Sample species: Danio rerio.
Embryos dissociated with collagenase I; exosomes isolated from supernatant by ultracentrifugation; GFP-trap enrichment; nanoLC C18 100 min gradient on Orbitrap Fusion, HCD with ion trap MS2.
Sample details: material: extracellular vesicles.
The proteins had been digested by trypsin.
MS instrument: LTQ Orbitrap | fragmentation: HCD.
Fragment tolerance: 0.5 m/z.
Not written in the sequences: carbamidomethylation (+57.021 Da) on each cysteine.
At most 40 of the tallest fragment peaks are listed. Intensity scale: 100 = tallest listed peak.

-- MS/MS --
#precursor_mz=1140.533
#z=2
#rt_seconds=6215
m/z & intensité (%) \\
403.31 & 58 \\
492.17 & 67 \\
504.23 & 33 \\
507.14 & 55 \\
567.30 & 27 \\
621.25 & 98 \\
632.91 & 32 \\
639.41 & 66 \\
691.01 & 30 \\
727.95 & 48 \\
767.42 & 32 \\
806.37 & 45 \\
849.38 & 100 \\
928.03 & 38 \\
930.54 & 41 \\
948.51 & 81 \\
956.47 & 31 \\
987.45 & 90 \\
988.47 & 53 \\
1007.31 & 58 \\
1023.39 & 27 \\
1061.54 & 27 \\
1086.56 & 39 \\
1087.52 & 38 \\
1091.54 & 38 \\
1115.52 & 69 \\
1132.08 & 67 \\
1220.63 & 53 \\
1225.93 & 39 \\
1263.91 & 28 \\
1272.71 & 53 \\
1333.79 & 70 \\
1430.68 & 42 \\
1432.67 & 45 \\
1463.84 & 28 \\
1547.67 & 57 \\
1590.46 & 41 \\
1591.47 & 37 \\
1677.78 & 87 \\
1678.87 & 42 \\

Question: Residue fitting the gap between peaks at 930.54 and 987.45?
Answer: The gap is 56.91, which matches glycine (G), residue mass 57.02.

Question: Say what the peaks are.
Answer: y_4 (492.17); b_5 (504.23); y_5-H2O (621.25); y_5 (639.41); y_6 (767.42); y_7 (930.54); y_8 (987.45); y_8 isotope (988.47); y_9 (1086.56); y_10 (1272.71); y_12 (1430.68); y_13 (1590.46); y_13 isotope (1591.47); y_14 (1677.78); y_14 isotope (1678.87)

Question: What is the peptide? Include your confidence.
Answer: VGSIM[Oxidation]VSCGTWVGYQFPGYR
How sure: confident

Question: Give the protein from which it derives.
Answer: Beta-crystallin B1 (crybb1l1, E7F8M1), residues 154 to 173.

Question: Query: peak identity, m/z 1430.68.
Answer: The peak at m/z 1430.68 is assigned to y_12, which represents the last 12 residues (GTWVGYQFPGYR), charge 1+.

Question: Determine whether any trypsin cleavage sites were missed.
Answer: Count: 0.

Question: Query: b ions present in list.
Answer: b5.